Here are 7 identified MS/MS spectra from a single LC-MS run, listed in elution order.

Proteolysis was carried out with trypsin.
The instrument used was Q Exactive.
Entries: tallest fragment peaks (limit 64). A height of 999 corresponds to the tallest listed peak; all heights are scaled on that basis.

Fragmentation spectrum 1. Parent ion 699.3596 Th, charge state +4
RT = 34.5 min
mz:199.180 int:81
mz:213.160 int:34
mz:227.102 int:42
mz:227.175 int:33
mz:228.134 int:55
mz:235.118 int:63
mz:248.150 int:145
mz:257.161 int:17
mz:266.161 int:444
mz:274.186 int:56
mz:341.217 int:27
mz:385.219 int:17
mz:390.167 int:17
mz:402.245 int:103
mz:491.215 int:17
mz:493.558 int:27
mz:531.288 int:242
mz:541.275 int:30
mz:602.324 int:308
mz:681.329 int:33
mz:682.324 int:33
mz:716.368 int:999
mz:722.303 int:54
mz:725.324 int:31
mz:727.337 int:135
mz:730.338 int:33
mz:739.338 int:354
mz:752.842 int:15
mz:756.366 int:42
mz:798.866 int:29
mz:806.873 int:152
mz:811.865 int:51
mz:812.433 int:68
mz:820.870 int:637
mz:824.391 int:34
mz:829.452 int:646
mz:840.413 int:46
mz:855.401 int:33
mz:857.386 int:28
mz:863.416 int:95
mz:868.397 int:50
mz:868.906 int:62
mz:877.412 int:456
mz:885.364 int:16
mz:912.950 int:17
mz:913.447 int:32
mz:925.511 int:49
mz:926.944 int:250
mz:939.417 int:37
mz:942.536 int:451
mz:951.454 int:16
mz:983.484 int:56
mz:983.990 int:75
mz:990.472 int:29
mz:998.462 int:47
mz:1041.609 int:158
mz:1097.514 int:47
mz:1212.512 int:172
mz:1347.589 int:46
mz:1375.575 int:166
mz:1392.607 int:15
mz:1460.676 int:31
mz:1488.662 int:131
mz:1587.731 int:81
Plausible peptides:
  HKPEYTPHVDTGDYIVIINAEQVR [0.99]
Theoretical neutral mass: 2793.4086 Da; Error: +0.3 ppm; Share of listed intensity explained: 78%
Matched peaks:
mz:199.180 int:81 annotation:internal II-CO
mz:213.160 int:34 annotation:internal IV
mz:227.102 int:42 annotation:internal PE
mz:227.175 int:33 annotation:internal II
mz:228.134 int:55 annotation:internal IN
mz:235.118 int:63 annotation:internal PH
mz:248.150 int:145 annotation:b(2)-H2O+
mz:257.161 int:17 annotation:y(2)-NH3+
mz:266.161 int:444 annotation:b(2)+
mz:274.186 int:56 annotation:y(2)+
mz:341.217 int:27 annotation:internal IIN
mz:385.219 int:17 annotation:y(3)-NH3+
mz:390.167 int:17 annotation:internal PEY
mz:402.245 int:103 annotation:y(3)+
mz:491.215 int:17 annotation:internal PEYT
mz:493.558 int:27 annotation:?
mz:531.288 int:242 annotation:y(4)+
mz:541.275 int:30 annotation:?
mz:602.324 int:308 annotation:y(5)+
mz:681.329 int:33 annotation:?
mz:682.324 int:33 annotation:?
mz:716.368 int:999 annotation:y(6)+
mz:722.303 int:54 annotation:?
mz:725.324 int:31 annotation:internal PEYTPH
mz:727.337 int:135 annotation:?
mz:730.338 int:33 annotation:b(13)-H2O++
mz:739.338 int:354 annotation:b(13)++
mz:752.842 int:15 annotation:?
mz:756.366 int:42 annotation:b(6)+
mz:798.866 int:29 annotation:?
mz:806.873 int:152 annotation:?
mz:811.865 int:51 annotation:b(14)-H2O++
mz:812.433 int:68 annotation:?
mz:820.870 int:637 annotation:b(14)++
mz:824.391 int:34 annotation:?
mz:829.452 int:646 annotation:y(7)+
mz:840.413 int:46 annotation:?
mz:855.401 int:33 annotation:?
mz:857.386 int:28 annotation:?
mz:863.416 int:95 annotation:?
mz:868.397 int:50 annotation:?
mz:868.906 int:62 annotation:b(15)-NH3++
mz:877.412 int:456 annotation:b(15)++
mz:885.364 int:16 annotation:?
mz:912.950 int:17 annotation:?
mz:913.447 int:32 annotation:?
mz:925.511 int:49 annotation:y(8)-NH3+
mz:926.944 int:250 annotation:b(16)++
mz:939.417 int:37 annotation:?
mz:942.536 int:451 annotation:y(8)+
mz:951.454 int:16 annotation:?
mz:983.484 int:56 annotation:b(17)++
mz:983.990 int:75 annotation:b(17)++ 13C
mz:990.472 int:29 annotation:b(8)+
mz:998.462 int:47 annotation:?
mz:1041.609 int:158 annotation:y(9)+
mz:1097.514 int:47 annotation:?
mz:1212.512 int:172 annotation:?
mz:1347.589 int:46 annotation:?
mz:1375.575 int:166 annotation:?
mz:1392.607 int:15 annotation:?
mz:1460.676 int:31 annotation:?
mz:1488.662 int:131 annotation:?
mz:1587.731 int:81 annotation:?

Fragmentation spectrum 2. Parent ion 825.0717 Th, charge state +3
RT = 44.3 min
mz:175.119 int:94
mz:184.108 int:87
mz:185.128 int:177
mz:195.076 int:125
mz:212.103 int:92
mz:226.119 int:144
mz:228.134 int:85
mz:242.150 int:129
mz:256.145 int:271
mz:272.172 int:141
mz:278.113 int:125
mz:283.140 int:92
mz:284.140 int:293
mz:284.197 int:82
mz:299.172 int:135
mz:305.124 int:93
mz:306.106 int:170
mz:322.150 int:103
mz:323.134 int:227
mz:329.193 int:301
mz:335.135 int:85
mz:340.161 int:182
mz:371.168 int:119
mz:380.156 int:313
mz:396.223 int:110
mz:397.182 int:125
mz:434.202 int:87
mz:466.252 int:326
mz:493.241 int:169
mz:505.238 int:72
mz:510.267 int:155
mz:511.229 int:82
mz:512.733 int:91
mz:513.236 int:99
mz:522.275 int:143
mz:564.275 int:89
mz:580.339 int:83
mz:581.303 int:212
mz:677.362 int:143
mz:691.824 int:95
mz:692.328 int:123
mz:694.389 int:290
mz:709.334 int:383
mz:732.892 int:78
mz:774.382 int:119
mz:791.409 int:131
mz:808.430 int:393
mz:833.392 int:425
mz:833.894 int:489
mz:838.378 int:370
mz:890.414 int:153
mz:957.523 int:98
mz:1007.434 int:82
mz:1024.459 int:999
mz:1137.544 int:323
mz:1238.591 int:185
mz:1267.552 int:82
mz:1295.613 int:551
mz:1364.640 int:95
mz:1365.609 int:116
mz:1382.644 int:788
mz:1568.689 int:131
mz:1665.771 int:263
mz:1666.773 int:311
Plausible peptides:
  NPQGLALNPWSGTIWENEHGPR [0.99]
Theoretical neutral mass: 2472.1935 Da; Error: -0.1 ppm; Share of listed intensity explained: 87%
Matched peaks:
mz:175.119 int:94 annotation:y(1)+
mz:184.108 int:87 annotation:a(2)+
mz:185.128 int:177 annotation:internal LA
mz:195.076 int:125 annotation:b(2)-NH3+
mz:212.103 int:92 annotation:b(2)+
mz:226.119 int:144 annotation:internal PQ
mz:228.134 int:85 annotation:internal LN
mz:242.150 int:129 annotation:internal GLA
mz:256.145 int:271 annotation:internal PW-CO
mz:272.172 int:141 annotation:y(2)+
mz:278.113 int:125 annotation:?
mz:283.140 int:92 annotation:internal PQG
mz:284.140 int:293 annotation:internal PW
mz:284.197 int:82 annotation:?
mz:299.172 int:135 annotation:internal QGL
mz:305.124 int:93 annotation:?
mz:306.106 int:170 annotation:?
mz:322.150 int:103 annotation:b(3)-H2O+
mz:323.134 int:227 annotation:b(3)-NH3+
mz:329.193 int:301 annotation:y(3)+
mz:335.135 int:85 annotation:?
mz:340.161 int:182 annotation:b(3)+
mz:371.168 int:119 annotation:?
mz:380.156 int:313 annotation:b(4)-NH3+
mz:396.223 int:110 annotation:internal PQGL
mz:397.182 int:125 annotation:b(4)+
mz:434.202 int:87 annotation:?
mz:466.252 int:326 annotation:y(4)+
mz:493.241 int:169 annotation:b(5)-NH3+
mz:505.238 int:72 annotation:?
mz:510.267 int:155 annotation:b(5)+
mz:511.229 int:82 annotation:?
mz:512.733 int:91 annotation:y(8)++
mz:513.236 int:99 annotation:y(8)++ 13C
mz:522.275 int:143 annotation:?
mz:564.275 int:89 annotation:b(6)-NH3+
mz:580.339 int:83 annotation:?
mz:581.303 int:212 annotation:b(6)+
mz:677.362 int:143 annotation:b(7)-NH3+
mz:691.824 int:95 annotation:y(12)++
mz:692.328 int:123 annotation:y(12)++ 13C
mz:694.389 int:290 annotation:b(7)+
mz:709.334 int:383 annotation:y(6)+
mz:732.892 int:78 annotation:?
mz:774.382 int:119 annotation:?
mz:791.409 int:131 annotation:b(8)-NH3+
mz:808.430 int:393 annotation:b(8)+
mz:833.392 int:425 annotation:y(14)++
mz:833.894 int:489 annotation:y(14)++ 13C
mz:838.378 int:370 annotation:y(7)+
mz:890.414 int:153 annotation:y(15)++
mz:957.523 int:98 annotation:?
mz:1007.434 int:82 annotation:y(8)-NH3+
mz:1024.459 int:999 annotation:y(8)+
mz:1137.544 int:323 annotation:y(9)+
mz:1238.591 int:185 annotation:y(10)+
mz:1267.552 int:82 annotation:?
mz:1295.613 int:551 annotation:y(11)+
mz:1364.640 int:95 annotation:y(12)-H2O+
mz:1365.609 int:116 annotation:y(12)-NH3+
mz:1382.644 int:788 annotation:y(12)+
mz:1568.689 int:131 annotation:?
mz:1665.771 int:263 annotation:y(14)+
mz:1666.773 int:311 annotation:y(14)+ 13C

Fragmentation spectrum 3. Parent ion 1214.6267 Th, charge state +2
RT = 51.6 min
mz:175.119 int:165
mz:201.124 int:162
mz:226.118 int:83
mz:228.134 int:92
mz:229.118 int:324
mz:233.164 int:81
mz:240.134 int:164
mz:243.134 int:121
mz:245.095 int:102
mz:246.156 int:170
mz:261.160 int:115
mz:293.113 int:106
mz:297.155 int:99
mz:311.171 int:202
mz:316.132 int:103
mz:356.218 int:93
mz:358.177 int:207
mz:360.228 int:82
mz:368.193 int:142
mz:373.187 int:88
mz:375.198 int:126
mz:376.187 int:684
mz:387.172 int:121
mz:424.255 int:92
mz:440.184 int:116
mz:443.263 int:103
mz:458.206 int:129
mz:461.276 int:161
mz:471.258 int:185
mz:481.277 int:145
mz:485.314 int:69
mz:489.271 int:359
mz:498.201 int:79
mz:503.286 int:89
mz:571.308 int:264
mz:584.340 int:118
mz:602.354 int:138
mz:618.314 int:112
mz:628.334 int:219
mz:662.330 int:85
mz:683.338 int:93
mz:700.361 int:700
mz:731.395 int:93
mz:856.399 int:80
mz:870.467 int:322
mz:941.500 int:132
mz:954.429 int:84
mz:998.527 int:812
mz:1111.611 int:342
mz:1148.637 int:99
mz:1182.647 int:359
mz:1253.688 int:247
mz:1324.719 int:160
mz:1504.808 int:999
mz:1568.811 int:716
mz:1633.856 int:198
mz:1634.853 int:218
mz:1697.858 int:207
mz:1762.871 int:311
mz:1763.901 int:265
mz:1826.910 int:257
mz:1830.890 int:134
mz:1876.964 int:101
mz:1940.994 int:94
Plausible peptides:
  EVFLIEEPM[Oxidation]AAAIGAGLPVEEAR [0.99]
Theoretical neutral mass: 2427.2356 Da; Error: +1.4 ppm; Share of listed intensity explained: 74%
Matched peaks:
mz:175.119 int:165 annotation:y(1)+
mz:201.124 int:162 annotation:a(2)+
mz:226.118 int:83 annotation:?
mz:228.134 int:92 annotation:?
mz:229.118 int:324 annotation:b(2)+
mz:233.164 int:81 annotation:internal FL-CO
mz:240.134 int:164 annotation:?
mz:243.134 int:121 annotation:internal IE
mz:245.095 int:102 annotation:internal PM[Oxidation]
mz:246.156 int:170 annotation:y(2)+
mz:261.160 int:115 annotation:internal FL
mz:293.113 int:106 annotation:?
mz:297.155 int:99 annotation:?
mz:311.171 int:202 annotation:?
mz:316.132 int:103 annotation:internal PM[Oxidation]A
mz:356.218 int:93 annotation:internal LIE
mz:358.177 int:207 annotation:b(3)-H2O+
mz:360.228 int:82 annotation:internal VFL
mz:368.193 int:142 annotation:?
mz:373.187 int:88 annotation:?
mz:375.198 int:126 annotation:y(3)+
mz:376.187 int:684 annotation:b(3)+
mz:387.172 int:121 annotation:internal PM[Oxidation]AA
mz:424.255 int:92 annotation:?
mz:440.184 int:116 annotation:?
mz:443.263 int:103 annotation:?
mz:458.206 int:129 annotation:internal PM[Oxidation]AAA
mz:461.276 int:161 annotation:a(4)+
mz:471.258 int:185 annotation:b(4)-H2O+
mz:481.277 int:145 annotation:?
mz:485.314 int:69 annotation:?
mz:489.271 int:359 annotation:b(4)+
mz:498.201 int:79 annotation:?
mz:503.286 int:89 annotation:internal FLIE
mz:571.308 int:264 annotation:?
mz:584.340 int:118 annotation:b(5)-H2O+
mz:602.354 int:138 annotation:b(5)+
mz:618.314 int:112 annotation:?
mz:628.334 int:219 annotation:?
mz:662.330 int:85 annotation:?
mz:683.338 int:93 annotation:y(6)-NH3+
mz:700.361 int:700 annotation:y(6)+
mz:731.395 int:93 annotation:b(6)+
mz:856.399 int:80 annotation:?
mz:870.467 int:322 annotation:y(8)+
mz:941.500 int:132 annotation:y(9)+
mz:954.429 int:84 annotation:?
mz:998.527 int:812 annotation:y(10)+
mz:1111.611 int:342 annotation:y(11)+
mz:1148.637 int:99 annotation:?
mz:1182.647 int:359 annotation:y(12)+
mz:1253.688 int:247 annotation:y(13)+
mz:1324.719 int:160 annotation:y(14)+
mz:1504.808 int:999 annotation:y(16)-CH4SO+
mz:1568.811 int:716 annotation:y(16)+
mz:1633.856 int:198 annotation:y(17)-CH4SO+
mz:1634.853 int:218 annotation:y(17)-CH4SO+ 13C
mz:1697.858 int:207 annotation:y(17)+
mz:1762.871 int:311 annotation:?
mz:1763.901 int:265 annotation:?
mz:1826.910 int:257 annotation:y(18)+
mz:1830.890 int:134 annotation:?
mz:1876.964 int:101 annotation:?
mz:1940.994 int:94 annotation:?

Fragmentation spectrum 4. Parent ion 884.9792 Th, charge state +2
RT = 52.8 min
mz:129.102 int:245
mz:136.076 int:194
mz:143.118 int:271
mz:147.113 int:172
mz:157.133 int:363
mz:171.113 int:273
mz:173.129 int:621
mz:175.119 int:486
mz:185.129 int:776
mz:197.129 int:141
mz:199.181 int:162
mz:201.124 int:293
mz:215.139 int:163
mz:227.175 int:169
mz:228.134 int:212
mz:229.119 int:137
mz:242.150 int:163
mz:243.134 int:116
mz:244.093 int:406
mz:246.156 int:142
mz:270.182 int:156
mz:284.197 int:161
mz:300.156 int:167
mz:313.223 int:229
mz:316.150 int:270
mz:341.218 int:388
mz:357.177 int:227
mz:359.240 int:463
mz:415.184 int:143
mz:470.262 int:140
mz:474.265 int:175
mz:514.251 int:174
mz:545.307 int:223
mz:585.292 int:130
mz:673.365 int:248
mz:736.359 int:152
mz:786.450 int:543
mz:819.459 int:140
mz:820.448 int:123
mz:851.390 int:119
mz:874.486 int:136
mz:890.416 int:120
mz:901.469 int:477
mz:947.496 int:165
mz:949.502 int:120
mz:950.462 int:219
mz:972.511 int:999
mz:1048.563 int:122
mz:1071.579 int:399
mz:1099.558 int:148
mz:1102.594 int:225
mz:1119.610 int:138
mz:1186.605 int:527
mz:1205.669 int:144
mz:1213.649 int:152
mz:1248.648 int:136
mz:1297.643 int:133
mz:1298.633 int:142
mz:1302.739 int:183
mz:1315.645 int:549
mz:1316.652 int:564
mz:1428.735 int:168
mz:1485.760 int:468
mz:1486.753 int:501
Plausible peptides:
  IAVGLEDVADLQADLAR [0.99]
Theoretical neutral mass: 1767.9367 Da; Error: +4.1 ppm; Share of listed intensity explained: 69%
Matched peaks:
mz:129.102 int:245 annotation:?
mz:136.076 int:194 annotation:?
mz:143.118 int:271 annotation:internal AV-CO
mz:147.113 int:172 annotation:?
mz:157.133 int:363 annotation:a(2)+
mz:171.113 int:273 annotation:internal AV
mz:173.129 int:621 annotation:?
mz:175.119 int:486 annotation:y(1)+
mz:185.129 int:776 annotation:b(2)+
mz:197.129 int:141 annotation:?
mz:199.181 int:162 annotation:?
mz:201.124 int:293 annotation:internal DL-CO
mz:215.139 int:163 annotation:internal LE-CO
mz:227.175 int:169 annotation:?
mz:228.134 int:212 annotation:internal AVG
mz:229.119 int:137 annotation:internal DL
mz:242.150 int:163 annotation:internal LQ
mz:243.134 int:116 annotation:internal LE
mz:244.093 int:406 annotation:?
mz:246.156 int:142 annotation:y(2)+
mz:270.182 int:156 annotation:internal VGL
mz:284.197 int:161 annotation:b(3)+
mz:300.156 int:167 annotation:internal GLE
mz:313.223 int:229 annotation:a(4)+
mz:316.150 int:270 annotation:?
mz:341.218 int:388 annotation:b(4)+
mz:357.177 int:227 annotation:internal DLQ
mz:359.240 int:463 annotation:y(3)+
mz:415.184 int:143 annotation:internal GLED
mz:470.262 int:140 annotation:?
mz:474.265 int:175 annotation:y(4)+
mz:514.251 int:174 annotation:?
mz:545.307 int:223 annotation:y(5)+
mz:585.292 int:130 annotation:y(11)-NH3++
mz:673.365 int:248 annotation:y(6)+
mz:736.359 int:152 annotation:?
mz:786.450 int:543 annotation:y(7)+
mz:819.459 int:140 annotation:?
mz:820.448 int:123 annotation:?
mz:851.390 int:119 annotation:?
mz:874.486 int:136 annotation:?
mz:890.416 int:120 annotation:?
mz:901.469 int:477 annotation:y(8)+
mz:947.496 int:165 annotation:?
mz:949.502 int:120 annotation:?
mz:950.462 int:219 annotation:?
mz:972.511 int:999 annotation:y(9)+
mz:1048.563 int:122 annotation:?
mz:1071.579 int:399 annotation:y(10)+
mz:1099.558 int:148 annotation:?
mz:1102.594 int:225 annotation:?
mz:1119.610 int:138 annotation:?
mz:1186.605 int:527 annotation:y(11)+
mz:1205.669 int:144 annotation:?
mz:1213.649 int:152 annotation:?
mz:1248.648 int:136 annotation:?
mz:1297.643 int:133 annotation:y(12)-H2O+
mz:1298.633 int:142 annotation:y(12)-NH3+
mz:1302.739 int:183 annotation:?
mz:1315.645 int:549 annotation:y(12)+
mz:1316.652 int:564 annotation:y(12)+ 13C
mz:1428.735 int:168 annotation:y(13)+
mz:1485.760 int:468 annotation:y(14)+
mz:1486.753 int:501 annotation:y(14)+ 13C

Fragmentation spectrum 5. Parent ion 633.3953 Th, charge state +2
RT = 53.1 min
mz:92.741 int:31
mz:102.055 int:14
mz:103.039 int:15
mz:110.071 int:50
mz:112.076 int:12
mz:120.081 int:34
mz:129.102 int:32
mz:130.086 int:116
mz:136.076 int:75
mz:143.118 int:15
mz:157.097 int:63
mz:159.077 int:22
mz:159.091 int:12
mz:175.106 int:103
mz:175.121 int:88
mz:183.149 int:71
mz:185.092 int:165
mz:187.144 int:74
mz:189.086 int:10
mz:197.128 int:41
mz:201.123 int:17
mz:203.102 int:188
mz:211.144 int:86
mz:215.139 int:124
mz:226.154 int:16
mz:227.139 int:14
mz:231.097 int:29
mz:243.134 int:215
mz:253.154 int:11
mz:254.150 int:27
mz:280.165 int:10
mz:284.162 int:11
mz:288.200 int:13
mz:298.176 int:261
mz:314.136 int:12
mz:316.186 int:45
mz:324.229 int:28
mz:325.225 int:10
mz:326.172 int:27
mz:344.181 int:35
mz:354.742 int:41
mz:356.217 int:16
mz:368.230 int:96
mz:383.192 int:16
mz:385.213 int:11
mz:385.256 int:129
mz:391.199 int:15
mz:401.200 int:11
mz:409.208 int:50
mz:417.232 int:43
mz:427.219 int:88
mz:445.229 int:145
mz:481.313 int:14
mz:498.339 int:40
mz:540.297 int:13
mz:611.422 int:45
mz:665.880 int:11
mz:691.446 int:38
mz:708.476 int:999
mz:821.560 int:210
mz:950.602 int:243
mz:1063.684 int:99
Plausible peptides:
  TTIELPLLPLR [0.99]
Theoretical neutral mass: 1264.7755 Da; Error: +0.5 ppm; Share of listed intensity explained: 83%
Matched peaks:
mz:92.741 int:31 annotation:?
mz:102.055 int:14 annotation:imm(E)
mz:103.039 int:15 annotation:?
mz:110.071 int:50 annotation:?
mz:112.076 int:12 annotation:?
mz:120.081 int:34 annotation:?
mz:129.102 int:32 annotation:?
mz:130.086 int:116 annotation:?
mz:136.076 int:75 annotation:?
mz:143.118 int:15 annotation:?
mz:157.097 int:63 annotation:?
mz:159.077 int:22 annotation:?
mz:159.091 int:12 annotation:?
mz:175.106 int:103 annotation:a(2)+
mz:175.121 int:88 annotation:y(1)+
mz:183.149 int:71 annotation:internal LP-CO
mz:185.092 int:165 annotation:b(2)-H2O+
mz:187.144 int:74 annotation:internal TI-CO
mz:189.086 int:10 annotation:?
mz:197.128 int:41 annotation:internal TI-H2O
mz:201.123 int:17 annotation:?
mz:203.102 int:188 annotation:b(2)+
mz:211.144 int:86 annotation:internal LP
mz:215.139 int:124 annotation:internal TI
mz:226.154 int:16 annotation:?
mz:227.139 int:14 annotation:?
mz:231.097 int:29 annotation:?
mz:243.134 int:215 annotation:internal IE
mz:253.154 int:11 annotation:?
mz:254.150 int:27 annotation:?
mz:280.165 int:10 annotation:?
mz:284.162 int:11 annotation:?
mz:288.200 int:13 annotation:y(2)+
mz:298.176 int:261 annotation:b(3)-H2O+
mz:314.136 int:12 annotation:?
mz:316.186 int:45 annotation:b(3)+
mz:324.229 int:28 annotation:internal LPL
mz:325.225 int:10 annotation:?
mz:326.172 int:27 annotation:internal TIE-H2O
mz:344.181 int:35 annotation:internal TIE
mz:354.742 int:41 annotation:y(6)++
mz:356.217 int:16 annotation:internal IEL
mz:368.230 int:96 annotation:y(3)-NH3+
mz:383.192 int:16 annotation:?
mz:385.213 int:11 annotation:?
mz:385.256 int:129 annotation:y(3)+
mz:391.199 int:15 annotation:?
mz:401.200 int:11 annotation:?
mz:409.208 int:50 annotation:?
mz:417.232 int:43 annotation:a(4)+
mz:427.219 int:88 annotation:b(4)-H2O+
mz:445.229 int:145 annotation:b(4)+
mz:481.313 int:14 annotation:y(4)-NH3+
mz:498.339 int:40 annotation:y(4)+
mz:540.297 int:13 annotation:b(5)-H2O+
mz:611.422 int:45 annotation:y(5)+
mz:665.880 int:11 annotation:?
mz:691.446 int:38 annotation:y(6)-NH3+
mz:708.476 int:999 annotation:y(6)+
mz:821.560 int:210 annotation:y(7)+
mz:950.602 int:243 annotation:y(8)+
mz:1063.684 int:99 annotation:y(9)+

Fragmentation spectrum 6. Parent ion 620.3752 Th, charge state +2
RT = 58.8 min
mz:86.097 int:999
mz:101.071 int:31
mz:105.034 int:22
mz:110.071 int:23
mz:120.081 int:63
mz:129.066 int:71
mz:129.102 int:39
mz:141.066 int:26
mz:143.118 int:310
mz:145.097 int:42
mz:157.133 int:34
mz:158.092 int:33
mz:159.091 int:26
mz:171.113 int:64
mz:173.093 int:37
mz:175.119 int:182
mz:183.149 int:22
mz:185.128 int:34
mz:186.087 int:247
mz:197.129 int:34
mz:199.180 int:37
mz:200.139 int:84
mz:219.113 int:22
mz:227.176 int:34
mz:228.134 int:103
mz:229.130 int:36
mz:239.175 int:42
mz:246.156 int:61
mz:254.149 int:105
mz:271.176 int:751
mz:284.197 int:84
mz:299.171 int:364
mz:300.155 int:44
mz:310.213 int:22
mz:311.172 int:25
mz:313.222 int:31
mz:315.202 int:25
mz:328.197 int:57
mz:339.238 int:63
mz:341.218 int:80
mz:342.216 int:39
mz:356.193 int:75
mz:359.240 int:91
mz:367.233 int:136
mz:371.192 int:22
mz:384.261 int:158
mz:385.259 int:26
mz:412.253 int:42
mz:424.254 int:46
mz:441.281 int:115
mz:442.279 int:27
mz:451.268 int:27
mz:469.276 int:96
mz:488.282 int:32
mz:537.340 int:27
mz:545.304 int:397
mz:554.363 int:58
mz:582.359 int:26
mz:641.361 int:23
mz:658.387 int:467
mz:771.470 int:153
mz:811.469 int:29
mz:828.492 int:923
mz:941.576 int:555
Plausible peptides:
  AGGILGILGELAR [0.99]
Theoretical neutral mass: 1238.7347 Da; Error: +0.9 ppm; Share of listed intensity explained: 86%
Matched peaks:
mz:86.097 int:999 annotation:imm(L/I)
mz:101.071 int:31 annotation:a(2)+
mz:105.034 int:22 annotation:?
mz:110.071 int:23 annotation:?
mz:120.081 int:63 annotation:?
mz:129.066 int:71 annotation:b(2)+
mz:129.102 int:39 annotation:?
mz:141.066 int:26 annotation:?
mz:143.118 int:310 annotation:internal GI-CO
mz:145.097 int:42 annotation:?
mz:157.133 int:34 annotation:internal LA-CO
mz:158.092 int:33 annotation:a(3)+
mz:159.091 int:26 annotation:?
mz:171.113 int:64 annotation:internal GI
mz:173.093 int:37 annotation:?
mz:175.119 int:182 annotation:y(1)+
mz:183.149 int:22 annotation:?
mz:185.128 int:34 annotation:internal LA
mz:186.087 int:247 annotation:b(3)+
mz:197.129 int:34 annotation:?
mz:199.180 int:37 annotation:internal IL-CO
mz:200.139 int:84 annotation:?
mz:219.113 int:22 annotation:?
mz:227.176 int:34 annotation:internal IL
mz:228.134 int:103 annotation:internal GGI
mz:229.130 int:36 annotation:y(2)-NH3+
mz:239.175 int:42 annotation:?
mz:246.156 int:61 annotation:y(2)+
mz:254.149 int:105 annotation:?
mz:271.176 int:751 annotation:a(4)+
mz:284.197 int:84 annotation:internal GIL
mz:299.171 int:364 annotation:b(4)+
mz:300.155 int:44 annotation:internal LGE
mz:310.213 int:22 annotation:?
mz:311.172 int:25 annotation:?
mz:313.222 int:31 annotation:?
mz:315.202 int:25 annotation:?
mz:328.197 int:57 annotation:?
mz:339.238 int:63 annotation:?
mz:341.218 int:80 annotation:internal GGIL
mz:342.216 int:39 annotation:y(3)-NH3+
mz:356.193 int:75 annotation:?
mz:359.240 int:91 annotation:y(3)+
mz:367.233 int:136 annotation:?
mz:371.192 int:22 annotation:internal GELA
mz:384.261 int:158 annotation:a(5)+
mz:385.259 int:26 annotation:?
mz:412.253 int:42 annotation:b(5)+
mz:424.254 int:46 annotation:?
mz:441.281 int:115 annotation:a(6)+
mz:442.279 int:27 annotation:?
mz:451.268 int:27 annotation:b(6)-H2O+
mz:469.276 int:96 annotation:b(6)+
mz:488.282 int:32 annotation:y(4)+
mz:537.340 int:27 annotation:?
mz:545.304 int:397 annotation:y(5)+
mz:554.363 int:58 annotation:a(7)+
mz:582.359 int:26 annotation:b(7)+
mz:641.361 int:23 annotation:y(6)-NH3+
mz:658.387 int:467 annotation:y(6)+
mz:771.470 int:153 annotation:y(7)+
mz:811.469 int:29 annotation:y(8)-NH3+
mz:828.492 int:923 annotation:y(8)+
mz:941.576 int:555 annotation:y(9)+

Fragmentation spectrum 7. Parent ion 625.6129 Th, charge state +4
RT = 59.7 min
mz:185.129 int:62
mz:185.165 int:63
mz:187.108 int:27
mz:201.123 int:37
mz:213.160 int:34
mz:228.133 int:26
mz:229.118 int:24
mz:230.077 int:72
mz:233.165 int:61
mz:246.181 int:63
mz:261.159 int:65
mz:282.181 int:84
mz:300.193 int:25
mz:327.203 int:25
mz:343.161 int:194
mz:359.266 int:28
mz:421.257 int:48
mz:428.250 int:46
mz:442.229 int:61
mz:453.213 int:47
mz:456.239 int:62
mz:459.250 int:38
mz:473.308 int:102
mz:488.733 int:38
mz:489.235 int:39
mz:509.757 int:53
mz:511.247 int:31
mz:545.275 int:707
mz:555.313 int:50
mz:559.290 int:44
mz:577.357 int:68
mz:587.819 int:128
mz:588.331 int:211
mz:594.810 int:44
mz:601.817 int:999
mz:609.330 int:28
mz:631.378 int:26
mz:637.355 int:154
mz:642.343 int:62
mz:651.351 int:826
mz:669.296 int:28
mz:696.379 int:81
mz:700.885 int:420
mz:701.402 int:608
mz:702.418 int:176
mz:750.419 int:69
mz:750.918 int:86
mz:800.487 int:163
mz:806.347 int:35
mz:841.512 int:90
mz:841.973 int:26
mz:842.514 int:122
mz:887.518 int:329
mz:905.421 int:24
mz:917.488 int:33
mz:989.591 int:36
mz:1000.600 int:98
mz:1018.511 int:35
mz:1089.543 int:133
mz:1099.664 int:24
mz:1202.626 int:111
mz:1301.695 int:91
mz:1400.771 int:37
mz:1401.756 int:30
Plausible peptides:
  IAVHRPQDGDLVVVLSVIDNLVK [0.99]
Theoretical neutral mass: 2498.4221 Da; Error: +0.2 ppm; Share of listed intensity explained: 71%
Matched peaks:
mz:185.129 int:62 annotation:b(2)+
mz:185.165 int:63 annotation:internal LV-CO
mz:187.108 int:27 annotation:internal SV
mz:201.123 int:37 annotation:internal LS
mz:213.160 int:34 annotation:internal LV
mz:228.133 int:26 annotation:internal NL
mz:229.118 int:24 annotation:internal DL
mz:230.077 int:72 annotation:internal DN
mz:233.165 int:61 annotation:?
mz:246.181 int:63 annotation:y(2)+
mz:261.159 int:65 annotation:?
mz:282.181 int:84 annotation:internal VLS-H2O
mz:300.193 int:25 annotation:internal VLS
mz:327.203 int:25 annotation:internal NLV
mz:343.161 int:194 annotation:internal IDN
mz:359.266 int:28 annotation:y(3)+
mz:421.257 int:48 annotation:b(4)+
mz:428.250 int:46 annotation:?
mz:442.229 int:61 annotation:internal VIDN
mz:453.213 int:47 annotation:?
mz:456.239 int:62 annotation:?
mz:459.250 int:38 annotation:b(8)++
mz:473.308 int:102 annotation:y(4)+
mz:488.733 int:38 annotation:?
mz:489.235 int:39 annotation:?
mz:509.757 int:53 annotation:?
mz:511.247 int:31 annotation:?
mz:545.275 int:707 annotation:b(10)++
mz:555.313 int:50 annotation:?
mz:559.290 int:44 annotation:?
mz:577.357 int:68 annotation:b(5)+
mz:587.819 int:128 annotation:?
mz:588.331 int:211 annotation:y(5)+
mz:594.810 int:44 annotation:?
mz:601.817 int:999 annotation:b(11)++
mz:609.330 int:28 annotation:?
mz:631.378 int:26 annotation:?
mz:637.355 int:154 annotation:?
mz:642.343 int:62 annotation:b(12)-H2O++
mz:651.351 int:826 annotation:b(12)++
mz:669.296 int:28 annotation:?
mz:696.379 int:81 annotation:?
mz:700.885 int:420 annotation:b(13)++
mz:701.402 int:608 annotation:?
mz:702.418 int:176 annotation:?
mz:750.419 int:69 annotation:b(14)++
mz:750.918 int:86 annotation:b(14)++ 13C
mz:800.487 int:163 annotation:y(7)+
mz:806.347 int:35 annotation:?
mz:841.512 int:90 annotation:?
mz:841.973 int:26 annotation:?
mz:842.514 int:122 annotation:?
mz:887.518 int:329 annotation:y(8)+
mz:905.421 int:24 annotation:?
mz:917.488 int:33 annotation:b(8)+
mz:989.591 int:36 annotation:?
mz:1000.600 int:98 annotation:y(9)+
mz:1018.511 int:35 annotation:?
mz:1089.543 int:133 annotation:b(10)+
mz:1099.664 int:24 annotation:y(10)+
mz:1202.626 int:111 annotation:b(11)+
mz:1301.695 int:91 annotation:b(12)+
mz:1400.771 int:37 annotation:b(13)+
mz:1401.756 int:30 annotation:?